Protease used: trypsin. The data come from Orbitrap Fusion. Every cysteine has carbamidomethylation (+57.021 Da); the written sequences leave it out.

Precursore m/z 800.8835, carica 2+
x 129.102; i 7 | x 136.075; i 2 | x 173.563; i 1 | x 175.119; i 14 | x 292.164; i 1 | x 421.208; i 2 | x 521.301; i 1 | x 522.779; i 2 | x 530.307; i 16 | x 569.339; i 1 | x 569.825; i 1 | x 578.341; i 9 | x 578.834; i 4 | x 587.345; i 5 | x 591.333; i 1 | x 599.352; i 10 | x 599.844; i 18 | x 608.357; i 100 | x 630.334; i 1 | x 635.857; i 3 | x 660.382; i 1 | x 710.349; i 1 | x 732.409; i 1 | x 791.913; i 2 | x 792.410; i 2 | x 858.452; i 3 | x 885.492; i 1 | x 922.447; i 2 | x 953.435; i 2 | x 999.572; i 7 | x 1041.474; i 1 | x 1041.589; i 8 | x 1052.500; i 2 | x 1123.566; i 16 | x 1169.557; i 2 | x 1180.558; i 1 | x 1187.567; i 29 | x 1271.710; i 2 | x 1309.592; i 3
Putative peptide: YKEQVNETNNYAK
Confidence in the match: 90%
Not ruled out: n/a
PTMs: none
Precursor error: -0.3 ppm
Bond coverage: 5 of 12
Measured neutral mass: 1599.752 Da
Ion assignments:
129.102	y1-H2O
136.075	immonium Y
292.164	b2
421.208	b3
630.334	b5-H2O
710.349	y6
953.435	y8
1052.500	y9
1180.558	y10
1309.592	y11